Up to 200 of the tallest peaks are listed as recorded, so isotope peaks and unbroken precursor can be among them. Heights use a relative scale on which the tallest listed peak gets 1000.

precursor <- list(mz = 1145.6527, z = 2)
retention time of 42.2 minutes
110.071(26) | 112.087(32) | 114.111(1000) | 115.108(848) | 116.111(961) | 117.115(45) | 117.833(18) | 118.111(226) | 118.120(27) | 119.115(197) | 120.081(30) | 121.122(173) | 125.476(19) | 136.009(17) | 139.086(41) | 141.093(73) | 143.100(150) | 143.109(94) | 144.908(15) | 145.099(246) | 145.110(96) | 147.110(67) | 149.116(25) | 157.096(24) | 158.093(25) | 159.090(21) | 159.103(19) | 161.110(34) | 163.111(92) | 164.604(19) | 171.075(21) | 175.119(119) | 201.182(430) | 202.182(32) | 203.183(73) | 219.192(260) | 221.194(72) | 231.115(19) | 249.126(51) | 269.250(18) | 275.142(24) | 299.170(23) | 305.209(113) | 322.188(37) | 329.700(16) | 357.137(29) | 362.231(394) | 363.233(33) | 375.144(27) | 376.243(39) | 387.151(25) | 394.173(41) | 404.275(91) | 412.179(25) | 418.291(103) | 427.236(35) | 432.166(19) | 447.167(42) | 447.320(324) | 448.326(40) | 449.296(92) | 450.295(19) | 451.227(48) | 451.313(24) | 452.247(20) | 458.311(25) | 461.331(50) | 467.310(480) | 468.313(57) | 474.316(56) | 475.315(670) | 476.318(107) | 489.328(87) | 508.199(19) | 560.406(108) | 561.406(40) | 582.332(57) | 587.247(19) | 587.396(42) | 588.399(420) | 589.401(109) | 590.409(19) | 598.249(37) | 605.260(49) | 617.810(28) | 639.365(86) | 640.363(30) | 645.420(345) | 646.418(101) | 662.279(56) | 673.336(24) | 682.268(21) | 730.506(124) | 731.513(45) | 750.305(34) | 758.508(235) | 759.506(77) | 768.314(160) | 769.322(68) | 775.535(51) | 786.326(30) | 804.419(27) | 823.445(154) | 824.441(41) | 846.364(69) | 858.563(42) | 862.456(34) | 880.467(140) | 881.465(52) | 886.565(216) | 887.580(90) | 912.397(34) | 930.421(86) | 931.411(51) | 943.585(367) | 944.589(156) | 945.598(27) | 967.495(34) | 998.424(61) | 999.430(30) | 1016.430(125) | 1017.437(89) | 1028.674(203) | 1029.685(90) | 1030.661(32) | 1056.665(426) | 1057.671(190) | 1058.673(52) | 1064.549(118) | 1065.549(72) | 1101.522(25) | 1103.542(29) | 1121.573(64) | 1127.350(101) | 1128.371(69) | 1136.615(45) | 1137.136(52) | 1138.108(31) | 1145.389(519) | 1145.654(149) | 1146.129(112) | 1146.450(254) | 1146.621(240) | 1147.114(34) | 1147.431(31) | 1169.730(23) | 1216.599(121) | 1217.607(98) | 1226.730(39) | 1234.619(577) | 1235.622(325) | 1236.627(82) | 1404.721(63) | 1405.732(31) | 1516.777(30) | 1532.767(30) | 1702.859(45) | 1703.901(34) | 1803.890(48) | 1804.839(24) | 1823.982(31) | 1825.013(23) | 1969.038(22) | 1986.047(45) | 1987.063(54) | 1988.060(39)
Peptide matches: no confident match
Observed mass: 2289.291 Da

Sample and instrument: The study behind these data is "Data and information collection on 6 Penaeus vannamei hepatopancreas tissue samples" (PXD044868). This one is from Penaeus vannamei. Hepatopancreas protein extraction, iTRAQ labelling of pooled subgroups (3 per group), LC-MS/MS on a Q Exactive HF. The sample: material: hepatopancreas; treatment: white spot syndrome virus infection; time: 12 h post infection. Protease used: trypsin. Data acquired on Q Exactive HF.